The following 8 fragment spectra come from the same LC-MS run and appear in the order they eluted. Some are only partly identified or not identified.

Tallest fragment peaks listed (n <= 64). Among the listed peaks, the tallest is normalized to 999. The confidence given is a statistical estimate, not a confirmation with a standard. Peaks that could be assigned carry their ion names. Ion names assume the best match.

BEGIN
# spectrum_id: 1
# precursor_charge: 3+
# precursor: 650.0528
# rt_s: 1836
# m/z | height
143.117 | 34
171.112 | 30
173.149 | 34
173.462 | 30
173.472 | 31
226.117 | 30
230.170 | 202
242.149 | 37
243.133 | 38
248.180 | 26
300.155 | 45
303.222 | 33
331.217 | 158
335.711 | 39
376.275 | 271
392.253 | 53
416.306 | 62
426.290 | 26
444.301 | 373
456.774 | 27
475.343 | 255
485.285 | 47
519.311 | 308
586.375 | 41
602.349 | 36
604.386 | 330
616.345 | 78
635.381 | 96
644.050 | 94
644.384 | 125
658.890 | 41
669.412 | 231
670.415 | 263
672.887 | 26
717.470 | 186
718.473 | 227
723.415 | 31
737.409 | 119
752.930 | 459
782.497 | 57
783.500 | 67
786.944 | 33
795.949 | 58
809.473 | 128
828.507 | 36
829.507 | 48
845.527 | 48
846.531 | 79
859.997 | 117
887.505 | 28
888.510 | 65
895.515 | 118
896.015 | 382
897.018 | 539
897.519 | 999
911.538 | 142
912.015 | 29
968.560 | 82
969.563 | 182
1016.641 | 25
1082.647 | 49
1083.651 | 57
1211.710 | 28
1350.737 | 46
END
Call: no reliable match

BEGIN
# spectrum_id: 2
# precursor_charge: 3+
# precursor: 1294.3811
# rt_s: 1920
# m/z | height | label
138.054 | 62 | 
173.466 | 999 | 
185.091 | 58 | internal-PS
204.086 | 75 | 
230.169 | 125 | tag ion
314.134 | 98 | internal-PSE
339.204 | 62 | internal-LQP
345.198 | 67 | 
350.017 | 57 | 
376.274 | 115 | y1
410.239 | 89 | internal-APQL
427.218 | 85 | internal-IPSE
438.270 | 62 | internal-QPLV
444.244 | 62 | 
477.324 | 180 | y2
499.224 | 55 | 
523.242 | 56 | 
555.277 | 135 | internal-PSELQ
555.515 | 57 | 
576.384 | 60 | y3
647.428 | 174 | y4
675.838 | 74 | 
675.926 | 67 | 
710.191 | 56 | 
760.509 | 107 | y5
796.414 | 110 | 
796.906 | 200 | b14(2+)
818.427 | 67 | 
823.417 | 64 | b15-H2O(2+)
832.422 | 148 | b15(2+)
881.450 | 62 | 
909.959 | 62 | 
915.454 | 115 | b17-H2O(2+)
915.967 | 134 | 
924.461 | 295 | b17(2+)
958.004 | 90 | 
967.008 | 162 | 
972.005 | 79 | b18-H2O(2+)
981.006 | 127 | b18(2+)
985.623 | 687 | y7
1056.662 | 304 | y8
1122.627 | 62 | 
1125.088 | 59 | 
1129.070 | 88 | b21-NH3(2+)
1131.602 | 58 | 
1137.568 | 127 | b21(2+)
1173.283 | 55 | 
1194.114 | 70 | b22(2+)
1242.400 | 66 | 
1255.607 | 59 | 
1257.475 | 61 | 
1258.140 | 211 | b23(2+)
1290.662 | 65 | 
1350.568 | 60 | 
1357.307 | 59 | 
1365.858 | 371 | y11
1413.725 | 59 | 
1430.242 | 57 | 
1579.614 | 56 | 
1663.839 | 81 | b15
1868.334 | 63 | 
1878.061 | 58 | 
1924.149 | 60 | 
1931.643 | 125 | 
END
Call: (tmt)-SRPQAPFGGGFSSSAPSIPSELQPLVAPQLAVTK(tmt) via the M+1 peak (90%)

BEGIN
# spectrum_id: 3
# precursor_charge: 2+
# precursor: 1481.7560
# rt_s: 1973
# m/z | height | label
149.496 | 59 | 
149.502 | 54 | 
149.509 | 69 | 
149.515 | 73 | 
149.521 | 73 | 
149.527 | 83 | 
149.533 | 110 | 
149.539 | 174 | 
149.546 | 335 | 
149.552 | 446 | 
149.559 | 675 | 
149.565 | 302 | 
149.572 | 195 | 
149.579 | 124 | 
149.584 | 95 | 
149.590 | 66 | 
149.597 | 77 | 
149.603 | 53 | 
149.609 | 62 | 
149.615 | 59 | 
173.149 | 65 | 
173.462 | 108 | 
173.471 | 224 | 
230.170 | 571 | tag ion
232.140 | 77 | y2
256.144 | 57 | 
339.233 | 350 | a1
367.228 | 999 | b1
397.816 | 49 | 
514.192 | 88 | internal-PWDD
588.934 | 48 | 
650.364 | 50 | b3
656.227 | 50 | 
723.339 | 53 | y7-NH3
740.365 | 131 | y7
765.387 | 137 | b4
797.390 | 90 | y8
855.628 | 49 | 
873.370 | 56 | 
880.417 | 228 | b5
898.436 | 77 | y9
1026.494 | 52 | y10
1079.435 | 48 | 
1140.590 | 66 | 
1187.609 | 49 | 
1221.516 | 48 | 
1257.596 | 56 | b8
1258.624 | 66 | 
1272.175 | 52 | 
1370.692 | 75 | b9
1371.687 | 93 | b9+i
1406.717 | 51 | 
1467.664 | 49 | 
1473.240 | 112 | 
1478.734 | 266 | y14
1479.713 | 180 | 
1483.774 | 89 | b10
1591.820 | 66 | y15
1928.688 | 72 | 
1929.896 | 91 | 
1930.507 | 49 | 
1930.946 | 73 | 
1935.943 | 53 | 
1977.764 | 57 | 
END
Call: (tmt)-HPWDDITYLLPNLQQTGPPGQEGR via the M+1 peak (99%)

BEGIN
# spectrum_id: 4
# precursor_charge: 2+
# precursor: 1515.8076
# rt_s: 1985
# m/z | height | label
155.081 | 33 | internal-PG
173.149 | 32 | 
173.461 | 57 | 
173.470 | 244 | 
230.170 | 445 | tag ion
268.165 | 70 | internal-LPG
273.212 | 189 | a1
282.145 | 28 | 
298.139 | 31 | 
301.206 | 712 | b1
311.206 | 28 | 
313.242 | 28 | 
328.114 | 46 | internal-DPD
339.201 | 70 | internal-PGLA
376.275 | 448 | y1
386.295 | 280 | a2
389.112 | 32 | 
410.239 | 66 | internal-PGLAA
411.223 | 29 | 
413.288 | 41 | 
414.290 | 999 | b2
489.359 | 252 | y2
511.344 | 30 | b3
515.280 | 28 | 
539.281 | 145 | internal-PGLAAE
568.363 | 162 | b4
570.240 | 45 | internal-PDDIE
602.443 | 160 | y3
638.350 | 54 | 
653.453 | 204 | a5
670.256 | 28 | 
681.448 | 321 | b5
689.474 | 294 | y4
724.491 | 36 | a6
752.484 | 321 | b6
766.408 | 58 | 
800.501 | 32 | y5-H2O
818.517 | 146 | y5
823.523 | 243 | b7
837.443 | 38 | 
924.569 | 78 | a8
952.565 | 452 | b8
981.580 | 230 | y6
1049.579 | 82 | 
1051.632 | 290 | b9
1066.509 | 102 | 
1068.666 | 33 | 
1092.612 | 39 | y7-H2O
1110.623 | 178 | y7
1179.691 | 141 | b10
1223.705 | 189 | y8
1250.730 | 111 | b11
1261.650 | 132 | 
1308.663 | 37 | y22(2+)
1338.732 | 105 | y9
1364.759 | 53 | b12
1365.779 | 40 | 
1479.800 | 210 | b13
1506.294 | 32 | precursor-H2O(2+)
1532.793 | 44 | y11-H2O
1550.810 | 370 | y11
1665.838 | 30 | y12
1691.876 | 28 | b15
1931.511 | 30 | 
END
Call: (tmt)-ALPGLAAEVQANDPDDIEYESLLK(tmt) via the M+1 peak (99%)

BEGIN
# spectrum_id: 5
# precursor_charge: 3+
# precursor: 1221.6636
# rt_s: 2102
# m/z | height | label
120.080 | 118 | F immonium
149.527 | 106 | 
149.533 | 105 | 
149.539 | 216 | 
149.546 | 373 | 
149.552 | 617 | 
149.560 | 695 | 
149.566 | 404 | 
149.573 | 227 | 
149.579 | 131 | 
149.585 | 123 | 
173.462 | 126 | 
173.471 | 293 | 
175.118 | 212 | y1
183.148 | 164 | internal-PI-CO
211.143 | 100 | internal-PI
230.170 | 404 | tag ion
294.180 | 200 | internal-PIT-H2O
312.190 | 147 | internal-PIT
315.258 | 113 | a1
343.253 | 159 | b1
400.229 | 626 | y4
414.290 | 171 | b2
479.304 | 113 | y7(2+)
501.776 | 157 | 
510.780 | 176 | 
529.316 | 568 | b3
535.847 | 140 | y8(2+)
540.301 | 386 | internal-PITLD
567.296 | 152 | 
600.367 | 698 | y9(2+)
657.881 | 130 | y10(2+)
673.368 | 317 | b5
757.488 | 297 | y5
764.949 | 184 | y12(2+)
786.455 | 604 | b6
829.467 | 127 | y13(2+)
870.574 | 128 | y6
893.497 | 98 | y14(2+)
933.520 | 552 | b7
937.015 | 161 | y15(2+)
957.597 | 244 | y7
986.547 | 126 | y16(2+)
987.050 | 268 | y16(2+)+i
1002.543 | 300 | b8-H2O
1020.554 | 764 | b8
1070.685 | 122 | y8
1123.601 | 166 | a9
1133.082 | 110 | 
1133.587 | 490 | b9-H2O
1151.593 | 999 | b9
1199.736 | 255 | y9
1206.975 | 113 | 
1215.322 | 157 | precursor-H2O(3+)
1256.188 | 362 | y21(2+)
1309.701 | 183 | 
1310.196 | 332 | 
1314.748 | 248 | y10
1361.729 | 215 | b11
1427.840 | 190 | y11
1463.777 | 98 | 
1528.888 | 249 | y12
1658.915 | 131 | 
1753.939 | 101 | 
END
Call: (tmt)-LADGSLFSMPITLDVSQETIDELSIK(tmt)PGAR via the M+1 peak (99%)

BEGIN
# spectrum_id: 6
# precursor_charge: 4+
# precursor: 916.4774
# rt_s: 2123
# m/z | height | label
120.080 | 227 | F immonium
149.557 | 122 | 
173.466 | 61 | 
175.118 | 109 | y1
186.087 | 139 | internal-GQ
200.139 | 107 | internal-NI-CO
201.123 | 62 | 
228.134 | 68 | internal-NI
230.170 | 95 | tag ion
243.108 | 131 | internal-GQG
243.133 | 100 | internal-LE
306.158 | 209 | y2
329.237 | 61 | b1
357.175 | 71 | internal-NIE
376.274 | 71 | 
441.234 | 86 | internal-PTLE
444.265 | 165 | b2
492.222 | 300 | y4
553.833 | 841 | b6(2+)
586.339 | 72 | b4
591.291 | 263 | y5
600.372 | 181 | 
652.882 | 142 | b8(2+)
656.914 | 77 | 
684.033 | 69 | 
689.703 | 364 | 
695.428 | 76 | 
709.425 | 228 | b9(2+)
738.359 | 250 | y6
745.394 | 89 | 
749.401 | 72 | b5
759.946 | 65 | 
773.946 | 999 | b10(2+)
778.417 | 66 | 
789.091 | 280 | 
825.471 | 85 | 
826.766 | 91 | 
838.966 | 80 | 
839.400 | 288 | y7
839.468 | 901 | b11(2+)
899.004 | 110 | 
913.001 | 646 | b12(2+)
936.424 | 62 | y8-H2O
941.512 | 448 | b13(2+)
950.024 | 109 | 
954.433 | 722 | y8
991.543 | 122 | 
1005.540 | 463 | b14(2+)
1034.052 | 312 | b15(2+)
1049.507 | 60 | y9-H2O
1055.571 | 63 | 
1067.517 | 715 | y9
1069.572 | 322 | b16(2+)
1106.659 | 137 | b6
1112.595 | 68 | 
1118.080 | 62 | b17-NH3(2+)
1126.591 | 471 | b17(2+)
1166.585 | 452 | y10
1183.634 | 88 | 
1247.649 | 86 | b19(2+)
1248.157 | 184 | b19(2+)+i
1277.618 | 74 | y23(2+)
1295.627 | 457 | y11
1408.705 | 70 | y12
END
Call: (tmt)-VDAAYK(tmt)PTLEMFGQGANIEVIDTFVGEMR via the M+3 peak (98%)

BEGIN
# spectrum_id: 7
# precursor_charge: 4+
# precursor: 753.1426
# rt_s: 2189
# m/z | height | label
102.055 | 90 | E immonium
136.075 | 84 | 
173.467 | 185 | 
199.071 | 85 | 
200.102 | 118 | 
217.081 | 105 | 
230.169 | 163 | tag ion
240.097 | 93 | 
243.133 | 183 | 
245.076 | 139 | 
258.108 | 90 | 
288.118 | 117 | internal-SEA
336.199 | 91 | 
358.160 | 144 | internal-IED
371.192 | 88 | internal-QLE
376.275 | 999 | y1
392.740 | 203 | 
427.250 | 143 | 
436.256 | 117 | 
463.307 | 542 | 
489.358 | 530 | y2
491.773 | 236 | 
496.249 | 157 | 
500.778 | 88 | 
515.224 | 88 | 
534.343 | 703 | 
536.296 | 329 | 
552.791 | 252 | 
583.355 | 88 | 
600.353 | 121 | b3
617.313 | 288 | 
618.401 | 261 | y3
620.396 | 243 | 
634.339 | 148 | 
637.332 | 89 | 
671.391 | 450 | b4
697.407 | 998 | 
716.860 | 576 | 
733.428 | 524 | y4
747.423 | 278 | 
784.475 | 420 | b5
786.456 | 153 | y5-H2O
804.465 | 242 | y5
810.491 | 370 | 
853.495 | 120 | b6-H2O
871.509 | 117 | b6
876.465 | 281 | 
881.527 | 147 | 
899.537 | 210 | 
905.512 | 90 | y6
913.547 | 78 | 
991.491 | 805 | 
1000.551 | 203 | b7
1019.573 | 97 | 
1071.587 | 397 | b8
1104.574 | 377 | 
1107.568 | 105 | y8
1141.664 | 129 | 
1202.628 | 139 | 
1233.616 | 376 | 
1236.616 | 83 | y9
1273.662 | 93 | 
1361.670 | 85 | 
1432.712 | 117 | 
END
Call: (tmt)-IEQALSEAM(ox)AQLEIEDSTADELK(tmt) via the M+1 peak (98%)

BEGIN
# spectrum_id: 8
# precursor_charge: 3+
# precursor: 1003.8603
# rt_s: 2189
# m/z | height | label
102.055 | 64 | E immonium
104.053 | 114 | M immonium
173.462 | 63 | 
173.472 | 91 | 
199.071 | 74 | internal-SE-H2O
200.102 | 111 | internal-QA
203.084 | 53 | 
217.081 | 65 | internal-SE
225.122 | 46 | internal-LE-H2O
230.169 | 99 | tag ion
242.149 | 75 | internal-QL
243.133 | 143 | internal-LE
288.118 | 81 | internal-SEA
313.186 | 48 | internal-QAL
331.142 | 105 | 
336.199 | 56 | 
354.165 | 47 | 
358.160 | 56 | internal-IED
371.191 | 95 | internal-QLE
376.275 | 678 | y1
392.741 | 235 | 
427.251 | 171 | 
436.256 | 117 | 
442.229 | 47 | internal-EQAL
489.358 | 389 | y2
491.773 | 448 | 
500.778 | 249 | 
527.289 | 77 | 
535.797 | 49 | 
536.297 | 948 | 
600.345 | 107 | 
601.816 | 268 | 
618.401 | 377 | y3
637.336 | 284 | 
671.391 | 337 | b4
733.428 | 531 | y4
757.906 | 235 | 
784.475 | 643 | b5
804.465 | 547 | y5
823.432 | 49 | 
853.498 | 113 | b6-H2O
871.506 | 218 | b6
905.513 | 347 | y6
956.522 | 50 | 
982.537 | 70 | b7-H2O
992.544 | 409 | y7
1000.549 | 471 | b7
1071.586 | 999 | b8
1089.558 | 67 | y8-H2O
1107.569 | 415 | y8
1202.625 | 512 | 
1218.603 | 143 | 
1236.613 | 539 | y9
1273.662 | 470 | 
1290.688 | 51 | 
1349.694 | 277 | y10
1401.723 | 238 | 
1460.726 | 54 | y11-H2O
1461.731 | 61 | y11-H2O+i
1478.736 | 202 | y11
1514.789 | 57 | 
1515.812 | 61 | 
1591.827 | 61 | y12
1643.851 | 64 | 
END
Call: (tmt)-IEQALSEAM(ox)AQLEIEDSTADELK(tmt) via the M+1 peak (90%)

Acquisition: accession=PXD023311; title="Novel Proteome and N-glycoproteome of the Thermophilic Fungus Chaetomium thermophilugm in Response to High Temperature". The sample originates from Thermochaetoides thermophila. Conditions of this sample: strain: CGMCC 3.17990; material: mycelium; medium: CCM medium; time: 3 days growth; temperature: 30, 50 and 55 °C mixed in one TMT set; fraction: 9. Digestion enzyme: trypsin. Data were collected with HCD fragmentation on Q Exactive Plus.